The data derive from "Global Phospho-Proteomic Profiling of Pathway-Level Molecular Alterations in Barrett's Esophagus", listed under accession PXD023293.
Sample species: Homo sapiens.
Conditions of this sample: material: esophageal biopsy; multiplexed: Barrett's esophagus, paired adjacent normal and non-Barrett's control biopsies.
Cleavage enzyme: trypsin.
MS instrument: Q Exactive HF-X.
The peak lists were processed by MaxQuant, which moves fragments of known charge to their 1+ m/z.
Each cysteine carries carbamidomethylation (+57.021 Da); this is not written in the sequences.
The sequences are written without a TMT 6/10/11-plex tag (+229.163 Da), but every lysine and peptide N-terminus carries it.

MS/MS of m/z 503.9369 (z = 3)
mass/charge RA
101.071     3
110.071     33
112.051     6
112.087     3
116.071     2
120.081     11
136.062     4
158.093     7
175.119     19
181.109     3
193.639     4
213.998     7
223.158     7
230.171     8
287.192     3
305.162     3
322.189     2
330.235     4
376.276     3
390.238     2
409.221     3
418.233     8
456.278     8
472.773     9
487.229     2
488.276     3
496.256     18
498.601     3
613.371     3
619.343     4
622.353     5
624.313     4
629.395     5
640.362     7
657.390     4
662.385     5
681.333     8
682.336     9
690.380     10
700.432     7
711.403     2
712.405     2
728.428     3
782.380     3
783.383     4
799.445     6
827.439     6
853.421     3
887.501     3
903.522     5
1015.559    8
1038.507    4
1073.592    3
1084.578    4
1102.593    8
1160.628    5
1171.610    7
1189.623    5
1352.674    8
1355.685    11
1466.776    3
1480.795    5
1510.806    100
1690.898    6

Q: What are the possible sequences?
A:
1. RSPSATGQSSFR | near certain

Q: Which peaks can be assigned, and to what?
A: imm. Q 101.071, imm. R-17 112.087, imm. F 120.081, y1-17 158.093, y1 175.119, b1^2+ 193.639, cleaved tag 230.171, y2-17 305.162, y2 322.189, y3 409.221, b2-17 456.278, y4 496.256, y5 624.313, a4 629.395, b4-17 640.362, b4 657.390, y6 681.333, a5 700.432, b5-17 711.403, b5 728.428, y7 782.380, y8 853.421

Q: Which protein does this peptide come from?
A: Microtubule-associated serine/threonine-protein kinase 4 (MAST4, O15021), residues 2439 to 2450.

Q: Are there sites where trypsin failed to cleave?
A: The chain stayed uncut after R1, which makes 1.

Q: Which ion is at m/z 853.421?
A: The peak at m/z 853.421 is the ion y8, which here means the last 8 residues (ATGQSSFR), charge 1+.

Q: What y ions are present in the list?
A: y1, y2, y3, y4, y5, y6, y7 and y8.